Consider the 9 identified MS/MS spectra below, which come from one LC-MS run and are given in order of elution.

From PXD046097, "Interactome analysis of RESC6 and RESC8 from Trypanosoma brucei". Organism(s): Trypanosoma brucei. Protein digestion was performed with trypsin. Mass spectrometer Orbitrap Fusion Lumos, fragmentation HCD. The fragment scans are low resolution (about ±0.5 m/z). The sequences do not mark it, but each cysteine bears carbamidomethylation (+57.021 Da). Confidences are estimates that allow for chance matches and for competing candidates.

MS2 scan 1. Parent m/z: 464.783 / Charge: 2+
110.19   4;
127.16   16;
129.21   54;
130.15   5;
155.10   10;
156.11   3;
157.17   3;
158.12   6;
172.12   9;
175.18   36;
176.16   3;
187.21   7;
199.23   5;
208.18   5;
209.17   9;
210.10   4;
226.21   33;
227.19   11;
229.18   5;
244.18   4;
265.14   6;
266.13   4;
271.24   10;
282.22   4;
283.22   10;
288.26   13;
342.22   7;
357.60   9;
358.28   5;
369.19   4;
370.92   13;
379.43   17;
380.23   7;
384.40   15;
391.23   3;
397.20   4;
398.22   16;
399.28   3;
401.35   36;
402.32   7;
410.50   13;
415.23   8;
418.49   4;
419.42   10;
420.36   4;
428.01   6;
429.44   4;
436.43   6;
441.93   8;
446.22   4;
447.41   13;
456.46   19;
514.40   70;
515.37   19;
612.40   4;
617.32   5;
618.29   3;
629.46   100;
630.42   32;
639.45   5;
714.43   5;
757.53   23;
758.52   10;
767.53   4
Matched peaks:
- y1, 175.18
- y2, 288.26
- y3, 401.35
- y4, 514.40
- y5, 629.46
- y6, 757.53
- y6^2, 379.43
- b2, 172.12
- b4, 415.23
- y1-18, 157.17
- y1-17, 158.12
- y2-17, 271.24
- y3-17, 384.40
- y5-17, 612.40
- b2-17, 155.10
- b3-18, 282.22
- b3-17, 283.22
- b4-18, 397.20
- b4-17, 398.22
- b4-17 13C, 399.28
- y3 13C, 402.32
- y4 13C, 515.37
- y5 13C, 630.42
- y6 13C, 758.52
Possible sequences:
1. GNKDILIR - 0.99
Modified residues: none; Chemical formula: C40H73N13O12; Residues whose order the peaks leave open: G1-N2

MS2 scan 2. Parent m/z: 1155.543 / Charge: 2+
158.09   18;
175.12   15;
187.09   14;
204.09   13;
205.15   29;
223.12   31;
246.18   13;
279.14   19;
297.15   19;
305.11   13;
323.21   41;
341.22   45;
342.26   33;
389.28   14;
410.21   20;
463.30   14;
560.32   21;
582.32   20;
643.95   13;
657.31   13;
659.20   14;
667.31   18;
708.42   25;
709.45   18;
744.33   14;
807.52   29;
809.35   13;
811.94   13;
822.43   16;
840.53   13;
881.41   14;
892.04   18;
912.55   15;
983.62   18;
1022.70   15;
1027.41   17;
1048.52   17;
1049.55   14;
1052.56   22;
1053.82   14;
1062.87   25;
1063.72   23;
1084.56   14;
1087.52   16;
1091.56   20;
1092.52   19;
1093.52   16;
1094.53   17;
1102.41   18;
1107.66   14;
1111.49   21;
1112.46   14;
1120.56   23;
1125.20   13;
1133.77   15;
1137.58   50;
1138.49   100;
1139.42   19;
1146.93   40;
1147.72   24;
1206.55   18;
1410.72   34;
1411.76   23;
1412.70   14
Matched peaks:
- y2, 204.09
- y3, 341.22
- y7, 667.31
- y11, 1052.56
- y14^2, 657.31
- y15, 1410.72
- y19^2, 912.55
- y23^2, 1062.87
- b7, 659.20
- b11, 1084.56
- y2-17, 187.09
- y3-18, 323.21
- a8, 744.33
- precursor-18^2, 1146.93
- y15 13C, 1411.76
Possible sequences:
1. WGVGSDGLKPSSSPSNSPGGDHGK - 0.90
Modified residues: none; Chemical formula: C97H148N30O36; Residues whose order the peaks leave open: G2-S5, D6-G7, L8-K9, P14-S17, P18-D21, G23-K24

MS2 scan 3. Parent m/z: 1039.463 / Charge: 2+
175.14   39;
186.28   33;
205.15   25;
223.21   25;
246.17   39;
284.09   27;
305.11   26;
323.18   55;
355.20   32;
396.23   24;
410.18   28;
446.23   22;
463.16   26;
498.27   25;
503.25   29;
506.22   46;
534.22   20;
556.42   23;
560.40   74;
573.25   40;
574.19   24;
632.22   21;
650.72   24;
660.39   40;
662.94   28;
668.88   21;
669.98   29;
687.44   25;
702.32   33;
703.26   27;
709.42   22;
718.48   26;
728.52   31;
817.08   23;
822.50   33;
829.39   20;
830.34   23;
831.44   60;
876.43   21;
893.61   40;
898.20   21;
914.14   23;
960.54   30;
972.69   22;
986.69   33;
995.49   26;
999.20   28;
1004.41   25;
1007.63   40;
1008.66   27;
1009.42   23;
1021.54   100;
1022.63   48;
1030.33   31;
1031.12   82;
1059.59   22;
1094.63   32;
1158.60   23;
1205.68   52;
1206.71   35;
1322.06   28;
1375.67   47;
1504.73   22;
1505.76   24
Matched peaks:
- y1, 175.14
- y6, 573.25
- y7, 702.32
- y8, 831.44
- y9, 960.54
- y10, 1059.59
- y11, 1158.60
- y13, 1375.67
- y14, 1504.73
- b13, 1505.76
- y5-18, 498.27
- precursor-18^2, 1030.33
Possible sequences:
1. KNSDEEGCVVEEEGLGGNR - 0.99
Modified residues: only the fixed ones; Chemical formula: C81H132N26O36S; Residues whose order the peaks leave open: K1-E5, G7-C8, G14-N18

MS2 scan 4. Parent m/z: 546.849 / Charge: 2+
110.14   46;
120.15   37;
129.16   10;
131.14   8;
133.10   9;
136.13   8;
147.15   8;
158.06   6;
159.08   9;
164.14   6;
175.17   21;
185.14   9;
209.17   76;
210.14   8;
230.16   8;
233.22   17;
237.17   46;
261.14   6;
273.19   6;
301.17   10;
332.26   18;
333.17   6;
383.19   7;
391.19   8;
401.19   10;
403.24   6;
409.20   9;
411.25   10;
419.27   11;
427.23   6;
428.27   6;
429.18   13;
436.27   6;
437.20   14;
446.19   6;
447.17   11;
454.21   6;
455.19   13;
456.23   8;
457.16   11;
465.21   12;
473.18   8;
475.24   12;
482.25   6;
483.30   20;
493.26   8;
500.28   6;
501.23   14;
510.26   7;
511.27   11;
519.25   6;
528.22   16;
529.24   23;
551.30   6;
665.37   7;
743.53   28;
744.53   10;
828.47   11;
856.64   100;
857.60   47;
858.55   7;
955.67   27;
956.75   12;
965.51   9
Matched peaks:
- y1, 175.17
- y3, 401.19
- y7, 743.53
- y8, 856.64
- y9, 955.67
- b2, 237.17
- b8^2, 403.24
- y1-17, 158.06
- b3-18, 332.26
- a2, 209.17
- a6, 551.30
- y7 13C, 744.53
- y8 13C, 857.60
- y9 13C, 956.75
Possible sequences:
1. HVLGATLLLR - 0.99
Modified residues: none; Chemical formula: C50H89N15O12; Residues whose order the peaks leave open: G4-L7

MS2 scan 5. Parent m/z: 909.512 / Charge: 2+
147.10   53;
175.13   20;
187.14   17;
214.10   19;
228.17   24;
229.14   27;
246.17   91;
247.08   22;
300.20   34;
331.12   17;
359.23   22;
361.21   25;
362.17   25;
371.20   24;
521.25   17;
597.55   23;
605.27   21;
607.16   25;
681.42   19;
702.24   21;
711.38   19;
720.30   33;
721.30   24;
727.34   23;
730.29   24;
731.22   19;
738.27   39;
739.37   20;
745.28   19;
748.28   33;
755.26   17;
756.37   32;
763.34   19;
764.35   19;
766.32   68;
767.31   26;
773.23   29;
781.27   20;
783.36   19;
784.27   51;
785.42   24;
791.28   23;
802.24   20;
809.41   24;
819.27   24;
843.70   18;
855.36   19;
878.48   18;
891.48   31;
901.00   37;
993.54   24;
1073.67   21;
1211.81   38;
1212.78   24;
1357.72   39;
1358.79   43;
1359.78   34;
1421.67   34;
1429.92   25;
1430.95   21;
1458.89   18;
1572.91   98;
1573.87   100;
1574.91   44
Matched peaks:
- y1, 147.10
- y2, 246.17
- y3, 361.21
- y8, 878.48
- b2, 214.10
- b7, 730.29
- b12, 1211.81
- b13, 1358.79
- b15, 1572.91
- y2-18, 228.17
- y2-17, 229.14
- b4-17, 371.20
- b8-18, 809.41
- precursor-18^2, 901.00
- b12 13C, 1212.78
- b13 13C, 1359.78
- b15 13C, 1573.87
Possible sequences:
1. VNSSVSRPILSAFVDVK - 0.99
Modified residues: none; Chemical formula: C81H136N22O25; Residues whose order the peaks leave open: V1-N2, S3-R7, P8-I9, L10-A12

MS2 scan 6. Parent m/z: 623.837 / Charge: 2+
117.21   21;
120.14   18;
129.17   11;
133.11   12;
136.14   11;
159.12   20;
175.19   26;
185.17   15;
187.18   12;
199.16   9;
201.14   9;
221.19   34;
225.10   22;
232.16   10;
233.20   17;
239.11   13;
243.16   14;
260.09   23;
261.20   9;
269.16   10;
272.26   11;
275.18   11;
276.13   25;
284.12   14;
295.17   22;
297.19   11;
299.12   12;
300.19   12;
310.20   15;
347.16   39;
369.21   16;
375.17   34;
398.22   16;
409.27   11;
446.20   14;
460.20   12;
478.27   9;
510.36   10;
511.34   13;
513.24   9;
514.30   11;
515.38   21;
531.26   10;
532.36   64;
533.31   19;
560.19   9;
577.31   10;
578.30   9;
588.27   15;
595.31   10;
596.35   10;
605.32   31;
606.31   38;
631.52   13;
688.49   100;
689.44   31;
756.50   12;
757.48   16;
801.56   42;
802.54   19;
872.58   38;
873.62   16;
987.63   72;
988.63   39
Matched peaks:
- y1, 175.19
- y4, 532.36
- y5, 631.52
- y6, 688.49
- y7, 801.56
- y8, 872.58
- y9, 987.63
- b2, 260.09
- b3, 375.17
- b4, 446.20
- y4-17, 515.38
- a2, 232.16
- a3, 347.16
- a5, 531.26
- imm(F), 120.14
- y4 13C, 533.31
- y6 13C, 689.44
- y7 13C, 802.54
- y8 13C, 873.62
- y9 13C, 988.63
Possible sequences:
1. VCDALGVPLFR - 0.99
Modified residues: only the fixed ones; Chemical formula: C56H91N15O15S; Residues whose order the peaks leave open: V1-C2, P8-F10

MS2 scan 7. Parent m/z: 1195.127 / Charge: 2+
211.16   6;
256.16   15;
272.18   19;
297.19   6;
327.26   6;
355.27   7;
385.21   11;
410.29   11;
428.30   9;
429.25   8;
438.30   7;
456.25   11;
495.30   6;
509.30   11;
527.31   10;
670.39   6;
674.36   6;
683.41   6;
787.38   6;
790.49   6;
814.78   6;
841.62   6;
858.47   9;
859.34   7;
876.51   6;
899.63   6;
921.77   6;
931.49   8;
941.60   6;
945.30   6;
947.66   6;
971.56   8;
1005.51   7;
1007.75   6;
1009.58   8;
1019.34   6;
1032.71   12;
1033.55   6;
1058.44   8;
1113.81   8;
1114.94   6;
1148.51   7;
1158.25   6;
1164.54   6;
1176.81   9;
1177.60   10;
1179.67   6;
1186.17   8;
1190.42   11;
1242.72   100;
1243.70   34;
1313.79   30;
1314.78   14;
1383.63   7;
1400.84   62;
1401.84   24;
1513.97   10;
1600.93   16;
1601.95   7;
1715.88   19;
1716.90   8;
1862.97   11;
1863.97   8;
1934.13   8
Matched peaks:
- y2, 272.18
- y3, 385.21
- y9, 931.49
- y10, 1032.71
- y12, 1242.72
- y13, 1313.79
- y14, 1400.84
- y15, 1513.97
- y16, 1600.93
- y17, 1715.88
- y18, 1862.97
- y19, 1934.13
- b3, 256.16
- b4, 355.27
- b5, 456.25
- b6, 527.31
- b7, 674.36
- b9, 876.51
- y14-17, 1383.63
- b5-18, 438.30
- b6-18, 509.30
- b10-18, 971.56
- a4, 327.26
- a5, 428.30
- b9-18 or y17^2, 858.47
- precursor-18^2, 1186.17
- y10 13C, 1033.55
- y12 13C, 1243.70
- y13 13C, 1314.78
- y14 13C, 1401.84
- y16 13C, 1601.95
- y18 13C, 1863.97
Possible sequences:
1. AALVTAFDSISAPLTSNGSNSIPR - 0.99
Modified residues: none; Chemical formula: C103H169N29O36; Residues whose order the peaks leave open: A1-L3, P13-L14, S16-S21, P23-R24

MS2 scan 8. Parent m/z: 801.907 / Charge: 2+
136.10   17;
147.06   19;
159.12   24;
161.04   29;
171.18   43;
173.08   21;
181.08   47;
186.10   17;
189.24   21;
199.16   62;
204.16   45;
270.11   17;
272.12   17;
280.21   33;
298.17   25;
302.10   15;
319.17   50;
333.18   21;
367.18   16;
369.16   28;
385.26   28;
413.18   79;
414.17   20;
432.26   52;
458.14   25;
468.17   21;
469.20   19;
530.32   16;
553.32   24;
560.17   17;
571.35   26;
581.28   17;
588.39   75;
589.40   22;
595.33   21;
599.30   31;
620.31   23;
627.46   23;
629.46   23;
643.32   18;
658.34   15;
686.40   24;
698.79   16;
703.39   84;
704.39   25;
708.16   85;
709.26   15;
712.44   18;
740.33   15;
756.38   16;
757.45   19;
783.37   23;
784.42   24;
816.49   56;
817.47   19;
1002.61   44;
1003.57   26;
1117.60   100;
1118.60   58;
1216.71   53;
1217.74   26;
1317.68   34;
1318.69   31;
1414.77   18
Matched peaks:
- y1, 147.06
- y2, 204.16
- y3, 319.17
- y4, 432.26
- y6, 588.39
- y7, 703.39
- y8, 816.49
- y9, 1002.61
- y10, 1117.60
- y11, 1216.71
- y12, 1317.68
- y13, 1414.77
- y13^2, 708.16
- b2, 189.24
- y2-18, 186.10
- y3-17, 302.10
- y6-17, 571.35
- y7-17, 686.40
- b2-18, 171.18
- b4-18, 369.16
- a2, 161.04
- imm(W), 159.12
- y6 13C, 589.40
- y7 13C, 704.39
- y8 13C, 817.47
- y9 13C, 1003.57
- y10 13C, 1118.60
- y11 13C, 1217.74
- y12 13C, 1318.69
Possible sequences:
1. TSPTVDWIDGVLDGK - 0.99
Modified residues: none; Chemical formula: C71H111N17O25; Residues whose order the peaks leave open: T1-S2, G10-V11

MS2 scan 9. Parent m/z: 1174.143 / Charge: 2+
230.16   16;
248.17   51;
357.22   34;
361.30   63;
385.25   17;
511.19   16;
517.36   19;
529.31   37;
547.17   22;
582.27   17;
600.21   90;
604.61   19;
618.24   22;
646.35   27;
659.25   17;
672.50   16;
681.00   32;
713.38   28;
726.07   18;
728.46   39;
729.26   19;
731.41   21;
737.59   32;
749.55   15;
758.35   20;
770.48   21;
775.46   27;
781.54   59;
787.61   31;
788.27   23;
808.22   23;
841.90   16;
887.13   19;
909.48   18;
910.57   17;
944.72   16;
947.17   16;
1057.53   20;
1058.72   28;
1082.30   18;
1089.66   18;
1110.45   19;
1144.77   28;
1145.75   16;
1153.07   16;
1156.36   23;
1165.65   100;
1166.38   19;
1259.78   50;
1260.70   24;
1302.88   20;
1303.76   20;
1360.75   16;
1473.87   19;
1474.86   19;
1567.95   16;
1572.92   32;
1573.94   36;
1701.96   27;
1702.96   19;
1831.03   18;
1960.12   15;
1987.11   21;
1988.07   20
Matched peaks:
- y2, 248.17
- y3, 361.30
- y5, 517.36
- y6, 646.35
- y7, 775.46
- b3, 357.22
- b7, 781.54
- b9, 1057.53
- b10, 1144.77
- b11, 1259.78
- b12, 1360.75
- b12^2, 681.00
- b13, 1473.87
- b13^2, 737.59
- b14, 1572.92
- b15, 1701.96
- b16, 1831.03
- b17^2, 944.72
- b18, 1987.11
- y2-18, 230.16
- y7-17, 758.35
- b10 13C, 1145.75
- b11 13C, 1260.70
- b13 13C, 1474.86
- b14 13C, 1573.94
- b15 13C, 1702.96
- b18 13C, 1988.07
Possible sequences:
1. SLRPLVDLYSDTLVEEGVLTK - 0.99
Modified residues: none; Chemical formula: C105H175N25O35; Residues whose order the peaks leave open: S1-R3, P4-D7, L8-Y9, T20-K21